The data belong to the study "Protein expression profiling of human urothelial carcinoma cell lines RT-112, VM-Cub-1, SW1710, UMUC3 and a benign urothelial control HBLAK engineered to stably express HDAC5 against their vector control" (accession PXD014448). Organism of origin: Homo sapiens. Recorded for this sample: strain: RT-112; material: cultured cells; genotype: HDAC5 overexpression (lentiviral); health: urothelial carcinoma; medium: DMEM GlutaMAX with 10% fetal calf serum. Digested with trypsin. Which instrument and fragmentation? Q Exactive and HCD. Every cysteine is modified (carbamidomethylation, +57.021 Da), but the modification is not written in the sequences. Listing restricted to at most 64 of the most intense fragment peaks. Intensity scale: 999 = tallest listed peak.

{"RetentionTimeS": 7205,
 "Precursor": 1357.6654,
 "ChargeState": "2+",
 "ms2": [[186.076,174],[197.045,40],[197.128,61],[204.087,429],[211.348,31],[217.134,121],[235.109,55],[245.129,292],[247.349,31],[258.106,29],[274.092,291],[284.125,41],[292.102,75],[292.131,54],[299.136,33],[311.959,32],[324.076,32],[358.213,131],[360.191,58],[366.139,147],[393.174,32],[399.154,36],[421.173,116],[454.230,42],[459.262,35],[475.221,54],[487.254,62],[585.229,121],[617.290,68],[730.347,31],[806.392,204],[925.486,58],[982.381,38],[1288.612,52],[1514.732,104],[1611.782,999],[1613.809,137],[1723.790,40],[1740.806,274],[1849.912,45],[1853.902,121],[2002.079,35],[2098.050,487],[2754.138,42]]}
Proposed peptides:
* YAGEPVPFIEPPESFEFYAQQLR (90%)
Calculated mass: 2713.3064 Da | Precursor mass error: +3.6 ppm | Matched intensity: 63% | Bonds covered: 10 of 22 | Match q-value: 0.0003 | Protein match: Leucine-rich PPR motif-containing protein, mitochondrial (LRPPRC, P42704) | Residues: 1365-1387 | Species: Homo sapiens | Order not fixed by the main ion series: Y1-A2, P5-V6, P7-F8, P12-E13, S14-E16, F17-R23
Fragment ions:
int. PV 197.128
int. PF-CO 217.134
b2 235.109
int. PF 245.129
int. GEP 284.125
b3 292.131
int. PFI 358.213
a4 393.174
b4 421.173
int. PFIE 487.254
b6 617.290
y13++ 806.392
y7 925.486
y10 1288.612
y12 1514.732
y13 1611.782
y14-NH3 1723.790
y14 1740.806
y15 1853.902
y17 2098.050